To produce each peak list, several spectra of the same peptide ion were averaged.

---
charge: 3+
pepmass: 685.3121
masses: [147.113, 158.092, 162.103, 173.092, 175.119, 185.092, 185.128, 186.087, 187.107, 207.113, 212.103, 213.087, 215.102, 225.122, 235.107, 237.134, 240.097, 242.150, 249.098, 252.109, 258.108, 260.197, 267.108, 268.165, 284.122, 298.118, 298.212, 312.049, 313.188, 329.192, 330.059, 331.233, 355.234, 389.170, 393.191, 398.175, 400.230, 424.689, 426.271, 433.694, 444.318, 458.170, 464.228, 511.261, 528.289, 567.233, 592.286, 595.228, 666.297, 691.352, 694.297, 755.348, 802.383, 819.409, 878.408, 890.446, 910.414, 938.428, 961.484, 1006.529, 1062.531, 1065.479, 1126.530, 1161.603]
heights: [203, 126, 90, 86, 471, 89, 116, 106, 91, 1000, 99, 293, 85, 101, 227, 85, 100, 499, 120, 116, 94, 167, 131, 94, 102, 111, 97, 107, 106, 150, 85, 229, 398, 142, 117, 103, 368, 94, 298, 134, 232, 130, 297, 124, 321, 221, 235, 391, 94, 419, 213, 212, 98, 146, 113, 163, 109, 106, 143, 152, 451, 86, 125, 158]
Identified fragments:
175.119: y(1)
393.191: y(3)
464.228: y(4)
592.286: y(5)
755.348: y(6)
1126.530: y(10)
910.414: y(16)++
235.107: b(2)
158.092: y(1)-NH3
329.192: y(3)-CH4SO
400.230: y(4)-CH4SO
528.289: y(5)-CH4SO
691.352: y(6)-CH4SO
819.409: y(7)-CH4SO
433.694: y(7)-NH3++
890.446: y(8)-CH4SO
961.484: y(9)-CH4SO
1062.531: y(10)-CH4SO
1161.603: y(11)-CH4SO
878.408: y(16)-CH4SO++
207.113: a(2)
284.122: APD internal
458.170: PDMN internal
595.228: PDMNH internal
694.297: PDMNHV internal
Peptide: YAPDMNHVTAAQYQAAM(+15.99)R [90%]
PTMs: oxidation on M17 | Elemental formula: C87H132N26O28S2 | Matched intensity: 53% | Backbone bonds with an ion: 7 of 17 | Protein match: Cytochrome bd-II ubiquinol oxidase subunit 1 (appC, P26459)

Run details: The sample comes from Escherichia coli. Precursor fragmentation: HCD.